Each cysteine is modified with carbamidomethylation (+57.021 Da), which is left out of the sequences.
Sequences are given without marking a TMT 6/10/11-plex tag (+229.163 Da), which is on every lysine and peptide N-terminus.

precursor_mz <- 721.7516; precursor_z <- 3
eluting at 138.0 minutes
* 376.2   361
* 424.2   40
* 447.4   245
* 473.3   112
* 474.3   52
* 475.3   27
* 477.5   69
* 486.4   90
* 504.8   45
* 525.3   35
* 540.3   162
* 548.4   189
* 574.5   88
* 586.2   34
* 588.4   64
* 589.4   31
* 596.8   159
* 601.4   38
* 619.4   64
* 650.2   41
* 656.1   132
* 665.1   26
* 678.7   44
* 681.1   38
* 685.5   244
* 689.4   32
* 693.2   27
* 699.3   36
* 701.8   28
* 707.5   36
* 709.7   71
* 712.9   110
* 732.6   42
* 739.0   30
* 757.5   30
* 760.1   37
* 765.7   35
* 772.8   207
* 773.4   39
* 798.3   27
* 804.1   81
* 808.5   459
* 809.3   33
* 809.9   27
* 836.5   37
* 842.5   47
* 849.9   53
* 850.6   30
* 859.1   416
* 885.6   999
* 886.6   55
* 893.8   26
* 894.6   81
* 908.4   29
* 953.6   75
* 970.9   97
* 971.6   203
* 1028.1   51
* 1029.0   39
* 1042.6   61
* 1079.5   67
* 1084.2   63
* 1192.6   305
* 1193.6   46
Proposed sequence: M[Oxidation]LWFQGAIPAAIATAK
Chance of being right: 98%
Modifications: oxidation on M1; Formula: C96[13C]8H165N21[15N]2O24S; Monoisotopic mass: 2162.2328 Da; Share of listed intensity explained: 49%; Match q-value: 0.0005; From protein: UBX domain-containing protein 4 (UBXN4, Q92575); Protein positions: 1-16; Order taken from the database: M1-A7, P9-A11
Fragment matches:
b13²⁺: 808.5
b14²⁺: 859.1
y1: 376.2
b8: 1192.6
y2: 447.4
b12²⁺: 772.8
y8: 971.6
y3: 548.4
b7²⁺: 540.3
b8²⁺: 596.8
b2-NH3: 473.3
y8²⁺: 486.4
y8-H2O: 953.6
b7: 1079.5
y4: 619.4
b8+i: 1193.6
y5: 732.6
y4-H2O: 601.4

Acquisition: Organism: Homo sapiens. The sample: fraction: 18. The digesting enzyme was trypsin. The measurements used Orbitrap Fusion Lumos as the mass spectrometer and CID for fragmentation. Expect fragment mass errors of up to 0.5 m/z.